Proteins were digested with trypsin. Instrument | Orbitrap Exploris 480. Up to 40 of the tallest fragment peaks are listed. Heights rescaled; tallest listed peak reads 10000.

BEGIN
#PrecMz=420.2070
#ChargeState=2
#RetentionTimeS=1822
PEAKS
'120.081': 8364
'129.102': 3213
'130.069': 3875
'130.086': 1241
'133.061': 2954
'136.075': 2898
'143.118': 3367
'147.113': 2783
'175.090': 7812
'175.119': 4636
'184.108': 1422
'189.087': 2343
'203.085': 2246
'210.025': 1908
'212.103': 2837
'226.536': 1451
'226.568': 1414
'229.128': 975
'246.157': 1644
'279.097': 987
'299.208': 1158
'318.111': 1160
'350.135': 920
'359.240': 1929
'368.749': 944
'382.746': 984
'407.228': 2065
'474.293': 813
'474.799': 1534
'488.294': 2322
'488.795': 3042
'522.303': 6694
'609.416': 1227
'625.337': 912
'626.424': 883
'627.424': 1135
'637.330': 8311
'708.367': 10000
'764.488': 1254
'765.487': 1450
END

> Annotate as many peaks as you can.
[(175.119, "y1"), (246.157, "y2"), (359.240, "y3"), (522.303, "y4"), (637.330, "y5"), (708.367, "y6"), (203.085, "b2"), (318.111, "b3"), (229.128, "y2-NH3"), (175.090, "a2"), (279.097, "internal DY"), (350.135, "internal ADY"), (136.075, "Imm-Y")]

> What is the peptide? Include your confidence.
MADYIAR (99%)

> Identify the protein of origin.
Flavoprotein (Ferpe_0664, H9UB99), residues 266 to 272.